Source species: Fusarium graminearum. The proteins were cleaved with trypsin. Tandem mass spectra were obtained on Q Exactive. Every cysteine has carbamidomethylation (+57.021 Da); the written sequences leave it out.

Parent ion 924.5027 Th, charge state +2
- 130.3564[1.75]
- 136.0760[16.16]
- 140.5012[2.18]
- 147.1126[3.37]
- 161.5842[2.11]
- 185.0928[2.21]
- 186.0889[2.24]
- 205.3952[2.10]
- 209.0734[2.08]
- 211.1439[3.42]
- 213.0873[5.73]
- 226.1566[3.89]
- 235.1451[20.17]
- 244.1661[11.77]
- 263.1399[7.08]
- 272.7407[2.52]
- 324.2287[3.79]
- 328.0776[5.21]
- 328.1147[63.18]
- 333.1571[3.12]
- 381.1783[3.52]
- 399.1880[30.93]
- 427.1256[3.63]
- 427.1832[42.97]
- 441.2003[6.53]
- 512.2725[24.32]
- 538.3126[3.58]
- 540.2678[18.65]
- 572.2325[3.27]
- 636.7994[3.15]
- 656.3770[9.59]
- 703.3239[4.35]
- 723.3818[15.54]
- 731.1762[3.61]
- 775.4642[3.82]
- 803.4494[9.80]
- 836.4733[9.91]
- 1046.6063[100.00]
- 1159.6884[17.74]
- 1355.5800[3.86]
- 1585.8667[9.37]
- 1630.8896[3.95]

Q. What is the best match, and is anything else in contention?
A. YVPDDVLPLIGQFFPK
Confidence: high
Next best: none

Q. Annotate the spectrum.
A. 136.0760 [imm. Y], 147.1126 [y1], 185.0928 [PD-CO internal], 186.0889 [GQ internal], 211.1439 [LP internal], 213.0873 [PD internal], 226.1566 [y2-H2O], 235.1451 [a2], 244.1661 [y2], 263.1399 [b2], 324.2287 [LPL internal], 328.1147 [PDD internal], 333.1571 [GQF internal], 427.1832 [VPDD internal], 540.2678 [PDDVL internal], 572.2325 [b5-H2O], 656.3770 [PLIGQF internal], 723.3818 [y6], 836.4733 [y7], 1046.6063 [y9], 1159.6884 [y10], 1585.8667 [y14]

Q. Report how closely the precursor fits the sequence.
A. Against the calculated m/z of 924.5007, the error is +2.1 ppm.